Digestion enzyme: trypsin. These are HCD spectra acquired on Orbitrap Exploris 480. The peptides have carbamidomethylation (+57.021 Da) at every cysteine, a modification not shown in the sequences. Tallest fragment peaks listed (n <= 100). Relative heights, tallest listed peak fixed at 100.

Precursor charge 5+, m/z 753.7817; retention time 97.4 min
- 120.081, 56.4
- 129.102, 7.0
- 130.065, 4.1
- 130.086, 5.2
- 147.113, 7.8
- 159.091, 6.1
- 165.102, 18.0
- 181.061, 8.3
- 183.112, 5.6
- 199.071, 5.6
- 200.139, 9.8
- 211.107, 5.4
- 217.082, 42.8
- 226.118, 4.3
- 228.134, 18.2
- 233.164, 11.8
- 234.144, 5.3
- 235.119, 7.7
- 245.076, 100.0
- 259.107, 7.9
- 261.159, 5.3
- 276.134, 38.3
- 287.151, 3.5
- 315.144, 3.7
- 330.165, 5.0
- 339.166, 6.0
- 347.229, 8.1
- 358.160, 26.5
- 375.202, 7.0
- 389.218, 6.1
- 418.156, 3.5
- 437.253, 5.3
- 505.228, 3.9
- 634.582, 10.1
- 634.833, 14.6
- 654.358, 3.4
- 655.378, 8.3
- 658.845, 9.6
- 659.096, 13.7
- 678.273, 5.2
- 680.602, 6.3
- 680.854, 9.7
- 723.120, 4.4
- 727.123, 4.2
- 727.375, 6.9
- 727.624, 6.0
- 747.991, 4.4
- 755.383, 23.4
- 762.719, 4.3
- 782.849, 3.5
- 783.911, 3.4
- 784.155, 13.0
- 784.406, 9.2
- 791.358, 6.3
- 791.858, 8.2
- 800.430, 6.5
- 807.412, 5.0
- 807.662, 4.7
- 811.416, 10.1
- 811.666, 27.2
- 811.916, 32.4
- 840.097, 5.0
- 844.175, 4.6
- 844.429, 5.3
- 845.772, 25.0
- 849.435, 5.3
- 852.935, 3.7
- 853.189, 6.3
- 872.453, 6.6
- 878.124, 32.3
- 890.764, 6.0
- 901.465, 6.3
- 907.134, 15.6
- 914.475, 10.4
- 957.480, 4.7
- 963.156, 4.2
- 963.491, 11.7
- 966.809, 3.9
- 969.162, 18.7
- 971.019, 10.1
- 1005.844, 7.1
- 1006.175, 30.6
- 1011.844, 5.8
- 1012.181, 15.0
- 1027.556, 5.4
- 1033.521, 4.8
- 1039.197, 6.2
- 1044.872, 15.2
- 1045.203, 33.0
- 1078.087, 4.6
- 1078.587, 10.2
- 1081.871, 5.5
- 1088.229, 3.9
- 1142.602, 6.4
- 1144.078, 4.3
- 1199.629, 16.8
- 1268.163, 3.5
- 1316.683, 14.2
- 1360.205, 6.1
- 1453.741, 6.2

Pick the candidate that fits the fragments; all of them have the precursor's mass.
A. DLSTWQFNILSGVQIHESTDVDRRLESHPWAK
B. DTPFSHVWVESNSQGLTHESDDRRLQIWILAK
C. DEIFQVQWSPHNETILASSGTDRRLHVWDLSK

C, namely DEIFQVQWSPHNETILASSGTDRRLHVWDLSK. For the b and y ions, the match counts are 5 for A, 2 for B and 23 for C.

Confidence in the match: almost certain
Assignments: [(245.076, "b2"), (120.081, "imm. F"), (217.082, "a2"), (276.134, "int. FQ"), (1045.203, "y27^3+ 13C"), (878.124, "y23^3+"), (358.160, "b3"), (845.772, "y22^3+"), (969.162, "y25^3+"), (228.134, "int. QV"), (1199.629, "y21^2+"), (907.134, "y24^3+"), (1044.872, "y27^3+"), (1012.181, "y26^3+ 13C"), (1316.683, "y23^2+"), (233.164, "int. IF-28"), (914.475, "y16^2+"), (1078.587, "y19^2+ 13C"), (971.019, "y17^2+"), (200.139, "int. QV-28"), (655.378, "y10^2+"), (347.229, "y3"), (147.113, "y1"), (235.119, "int. PH"), (375.202, "int. FQV"), (129.102, "y1-18"), (1142.602, "y20^2+"), (389.218, "int. IFQ"), (1360.205, "y24^2+"), (159.091, "imm. W"), (1011.844, "y26^3+"), (1027.556, "y18^2+"), (234.144, "y2"), (437.253, "y10^3+"), (261.159, "int. IF"), (130.086, "y1-17"), (330.165, "a3"), (1078.087, "y19^2+"), (505.228, "b4"), (315.144, "int. QW"), (287.151, "int. QW-28"), (1268.163, "y22^2+")]